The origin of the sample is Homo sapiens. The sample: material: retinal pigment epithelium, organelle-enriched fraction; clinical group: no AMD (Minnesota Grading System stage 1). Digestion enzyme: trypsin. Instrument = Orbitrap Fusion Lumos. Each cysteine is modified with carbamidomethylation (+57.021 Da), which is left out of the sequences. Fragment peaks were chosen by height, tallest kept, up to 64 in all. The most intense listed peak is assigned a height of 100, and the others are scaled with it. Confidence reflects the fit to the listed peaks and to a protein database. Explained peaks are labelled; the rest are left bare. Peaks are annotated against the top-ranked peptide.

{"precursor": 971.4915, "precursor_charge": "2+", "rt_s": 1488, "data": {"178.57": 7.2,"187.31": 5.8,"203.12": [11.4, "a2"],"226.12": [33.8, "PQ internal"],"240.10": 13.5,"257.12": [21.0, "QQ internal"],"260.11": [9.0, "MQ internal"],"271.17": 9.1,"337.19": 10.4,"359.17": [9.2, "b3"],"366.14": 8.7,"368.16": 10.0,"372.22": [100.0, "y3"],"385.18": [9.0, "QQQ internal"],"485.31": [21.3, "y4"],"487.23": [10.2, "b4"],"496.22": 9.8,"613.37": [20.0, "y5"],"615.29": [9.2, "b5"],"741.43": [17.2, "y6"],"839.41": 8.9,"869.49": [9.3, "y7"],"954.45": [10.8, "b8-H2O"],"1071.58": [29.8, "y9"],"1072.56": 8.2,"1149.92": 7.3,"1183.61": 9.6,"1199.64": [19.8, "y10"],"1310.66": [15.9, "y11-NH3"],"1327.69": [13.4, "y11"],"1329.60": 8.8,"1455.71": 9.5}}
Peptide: VMQQQQQTTQQQLPQK (confident, 99%)
Share of listed intensity explained: 74%
Bond coverage: 10 of 15
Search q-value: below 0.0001
Protein: Splicing factor 3A subunit 1 (SF3A1, Q15459)
Residues: 116-131
Taxon: Homo sapiens
Order not fixed by the main ion series: V1-Q3, P14-K16